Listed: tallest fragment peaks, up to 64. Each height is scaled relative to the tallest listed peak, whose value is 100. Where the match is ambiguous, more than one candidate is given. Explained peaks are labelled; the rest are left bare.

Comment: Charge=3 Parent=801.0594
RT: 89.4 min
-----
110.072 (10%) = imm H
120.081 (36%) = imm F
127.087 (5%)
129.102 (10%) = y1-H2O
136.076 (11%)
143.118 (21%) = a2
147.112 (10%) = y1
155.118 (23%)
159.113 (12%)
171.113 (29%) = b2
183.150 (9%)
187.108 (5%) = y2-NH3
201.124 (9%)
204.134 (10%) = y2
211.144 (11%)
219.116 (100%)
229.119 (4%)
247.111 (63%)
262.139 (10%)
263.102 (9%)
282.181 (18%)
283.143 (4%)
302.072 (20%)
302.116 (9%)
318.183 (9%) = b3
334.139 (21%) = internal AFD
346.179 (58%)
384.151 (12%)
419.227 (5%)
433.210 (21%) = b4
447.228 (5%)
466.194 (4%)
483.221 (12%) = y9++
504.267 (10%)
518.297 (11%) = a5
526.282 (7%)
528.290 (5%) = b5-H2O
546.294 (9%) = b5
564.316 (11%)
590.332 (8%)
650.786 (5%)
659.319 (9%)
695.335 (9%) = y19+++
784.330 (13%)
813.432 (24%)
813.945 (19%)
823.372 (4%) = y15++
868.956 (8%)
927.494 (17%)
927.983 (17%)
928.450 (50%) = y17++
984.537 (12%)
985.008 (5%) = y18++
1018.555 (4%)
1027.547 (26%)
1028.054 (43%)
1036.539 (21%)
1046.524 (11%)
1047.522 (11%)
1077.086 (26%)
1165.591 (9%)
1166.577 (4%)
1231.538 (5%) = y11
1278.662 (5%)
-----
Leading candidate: VAFDLPIVTDVHESSQC(+57.02)EAVGK 90%
Chemical formula: C104H165N27O36S; Error: -2.8 ppm; Share of listed intensity explained: 29%

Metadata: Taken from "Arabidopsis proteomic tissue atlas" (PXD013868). The sample under study is from Arabidopsis thaliana. The sample: strain: Columbia-0; genotype: wild type. The enzyme used for digestion was trypsin. Which instrument and fragmentation? Q Exactive HF and HCD.